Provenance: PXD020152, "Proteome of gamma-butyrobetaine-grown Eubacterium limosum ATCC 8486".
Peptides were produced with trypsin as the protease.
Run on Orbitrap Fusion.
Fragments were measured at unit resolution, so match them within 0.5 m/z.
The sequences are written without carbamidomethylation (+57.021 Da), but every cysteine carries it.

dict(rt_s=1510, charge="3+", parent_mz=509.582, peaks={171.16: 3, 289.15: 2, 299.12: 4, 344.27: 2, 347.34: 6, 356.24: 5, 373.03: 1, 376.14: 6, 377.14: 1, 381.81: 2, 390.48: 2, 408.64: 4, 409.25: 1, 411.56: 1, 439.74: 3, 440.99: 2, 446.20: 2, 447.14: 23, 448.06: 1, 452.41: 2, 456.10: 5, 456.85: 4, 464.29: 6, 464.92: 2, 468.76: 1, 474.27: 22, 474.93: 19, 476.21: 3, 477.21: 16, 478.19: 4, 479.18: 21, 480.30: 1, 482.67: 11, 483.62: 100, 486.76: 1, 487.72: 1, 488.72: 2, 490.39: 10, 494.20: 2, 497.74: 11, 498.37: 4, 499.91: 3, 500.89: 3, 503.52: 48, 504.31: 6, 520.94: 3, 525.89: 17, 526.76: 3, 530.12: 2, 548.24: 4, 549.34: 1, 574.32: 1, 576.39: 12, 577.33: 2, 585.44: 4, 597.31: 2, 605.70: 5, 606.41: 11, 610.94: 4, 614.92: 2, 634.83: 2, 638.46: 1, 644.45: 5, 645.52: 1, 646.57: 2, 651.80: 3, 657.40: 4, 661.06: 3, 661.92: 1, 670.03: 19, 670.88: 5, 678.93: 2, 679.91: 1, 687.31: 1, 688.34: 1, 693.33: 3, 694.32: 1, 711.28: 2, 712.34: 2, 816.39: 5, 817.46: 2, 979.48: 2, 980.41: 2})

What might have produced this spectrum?
  AVQGM(+15.99)ALEYATSNR	firm, 99%

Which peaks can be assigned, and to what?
{"b2": 171.16, "b3": 299.12, "b4": 356.24, "y3": 376.14, "y3 isotope": 377.14, "y4": 477.21, "y4 isotope": 478.19, "b9(2+)": 490.39, "parent-18(3+)": 503.52, "b10(2+)": 525.89, "y5": 548.24, "y5 isotope": 549.34, "b11(2+)": 576.39, "y12-18(2+)": 670.03, "y12(2+)": 678.93, "y6-18": 693.33, "y6-18 isotope": 694.32, "b8": 816.39, "b8 isotope": 817.46, "b9": 979.48, "b9 isotope": 980.41}

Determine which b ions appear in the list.
b2, b3, b4, b8, b9, b10 and b11.

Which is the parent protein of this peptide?
Aldehyde ferredoxin oxidoreductase (B2M23_16025, A0AAC9W3R8), residues 432 to 445; it is shared, with other genes numbering 1.

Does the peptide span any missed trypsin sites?
Zero.

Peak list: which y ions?
y3, y4, y5 and y12.